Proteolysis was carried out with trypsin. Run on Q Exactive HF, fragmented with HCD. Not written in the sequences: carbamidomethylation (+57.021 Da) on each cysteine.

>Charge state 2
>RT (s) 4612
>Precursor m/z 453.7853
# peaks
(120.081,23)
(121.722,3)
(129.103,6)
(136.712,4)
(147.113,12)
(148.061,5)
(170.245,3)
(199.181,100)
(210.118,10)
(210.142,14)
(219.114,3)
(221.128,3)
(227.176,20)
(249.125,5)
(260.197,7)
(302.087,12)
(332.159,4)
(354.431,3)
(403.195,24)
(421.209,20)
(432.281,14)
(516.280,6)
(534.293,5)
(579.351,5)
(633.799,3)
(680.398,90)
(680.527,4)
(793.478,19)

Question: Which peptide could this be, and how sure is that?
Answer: {"IITFTAIK": 0.99}

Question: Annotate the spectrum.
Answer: a2 199.181, y6 680.398, F immonium 120.081, internal TFTA 421.209, b2 227.176, y7 793.478, y4 432.281, y1 147.113, y2 260.197, y1-18 129.103, y5 579.351, internal TF 249.125, internal TF-28 221.128

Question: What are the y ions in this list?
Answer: y1, y2, y4, y5, y6 and y7.